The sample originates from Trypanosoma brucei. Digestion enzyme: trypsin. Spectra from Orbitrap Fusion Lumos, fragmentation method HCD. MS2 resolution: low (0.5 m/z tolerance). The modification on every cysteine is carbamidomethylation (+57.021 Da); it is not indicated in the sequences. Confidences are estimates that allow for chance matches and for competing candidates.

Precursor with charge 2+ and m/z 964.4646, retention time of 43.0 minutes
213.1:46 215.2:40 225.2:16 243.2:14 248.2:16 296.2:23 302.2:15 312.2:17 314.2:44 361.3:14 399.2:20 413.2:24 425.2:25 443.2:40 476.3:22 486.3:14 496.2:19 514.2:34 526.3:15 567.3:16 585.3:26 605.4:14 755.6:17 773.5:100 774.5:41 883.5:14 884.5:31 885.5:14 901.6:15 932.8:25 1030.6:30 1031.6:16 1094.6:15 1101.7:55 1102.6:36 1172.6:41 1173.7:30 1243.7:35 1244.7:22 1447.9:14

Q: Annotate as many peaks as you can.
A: 248.2 (y2+) | 361.3 (y3+) | 476.3 (y4+) | 605.4 (y5+) | 773.5 (y7+) | 901.6 (y8+) | 1030.6 (y9+) | 1101.7 (y10+) | 1172.6 (y11+) | 1243.7 (y12+) | 243.2 (b2+) | 755.6 (y7-H2O+) | 883.5 (y8-H2O+) | 884.5 (y8-NH3+) | 225.2 (b2-H2O+) | 215.2 (a2+) | 312.2 (a3+) | 774.5 (y7+ 13C) | 885.5 (y8-NH3+ 13C) | 1031.6 (y9+ 13C) | 1102.6 (y10+ 13C) | 1173.7 (y11+ 13C) | 1244.7 (y12+ 13C)

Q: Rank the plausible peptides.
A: EIPDTEAAAEQPAEDLTK
P(correct): 0.99

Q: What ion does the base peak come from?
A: m/z 773.5 corresponds to y7+, i.e. the last 7 residues (PAEDLTK), charge 1+.

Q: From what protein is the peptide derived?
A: Paraflagellar rod protein (Tb03.5L5.480, Q580U4), residues 1285 to 1302.